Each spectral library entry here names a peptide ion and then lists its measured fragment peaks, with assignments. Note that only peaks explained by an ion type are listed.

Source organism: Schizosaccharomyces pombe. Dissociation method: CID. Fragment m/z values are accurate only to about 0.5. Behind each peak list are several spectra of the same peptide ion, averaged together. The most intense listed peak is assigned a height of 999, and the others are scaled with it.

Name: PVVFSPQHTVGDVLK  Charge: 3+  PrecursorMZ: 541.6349
169.10 57 a2
197.10 80 b2
296.20 43 b3
359.30 42 y3
497.40 25 b9²⁺
531.30 44 y5
547.50 59 y10²⁺
591.00 110 y11²⁺
630.50 34 y6
633.00 44 b12²⁺
655.60 140 y12-H2O²⁺
664.60 240 y12²⁺
705.10 290 y13-H2O²⁺
714.10 999 y13²⁺
731.40 52 y7
732.50 16 y7 isotope
763.70 87 y14²⁺
868.40 30 y8
Certainty: very high